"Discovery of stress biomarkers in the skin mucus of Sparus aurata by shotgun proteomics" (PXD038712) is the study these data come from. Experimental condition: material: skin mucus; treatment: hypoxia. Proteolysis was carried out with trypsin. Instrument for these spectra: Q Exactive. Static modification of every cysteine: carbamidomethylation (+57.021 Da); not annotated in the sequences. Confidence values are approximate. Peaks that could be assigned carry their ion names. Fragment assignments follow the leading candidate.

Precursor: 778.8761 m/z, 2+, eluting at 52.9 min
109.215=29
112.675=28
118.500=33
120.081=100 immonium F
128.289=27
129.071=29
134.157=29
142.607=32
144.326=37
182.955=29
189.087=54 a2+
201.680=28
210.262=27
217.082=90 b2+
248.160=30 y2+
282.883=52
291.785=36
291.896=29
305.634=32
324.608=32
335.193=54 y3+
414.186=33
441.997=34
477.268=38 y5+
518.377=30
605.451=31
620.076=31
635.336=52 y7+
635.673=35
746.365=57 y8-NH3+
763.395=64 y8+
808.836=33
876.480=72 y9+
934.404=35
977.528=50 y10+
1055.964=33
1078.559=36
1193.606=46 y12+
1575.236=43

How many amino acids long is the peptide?
Length: 15 residues.

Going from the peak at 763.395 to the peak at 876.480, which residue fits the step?
The residue mass of leucine or isoleucine (L/I) is 113.084, which matches the gap of 113.085.

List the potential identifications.
SEFDTTLQGTAASTK (99%)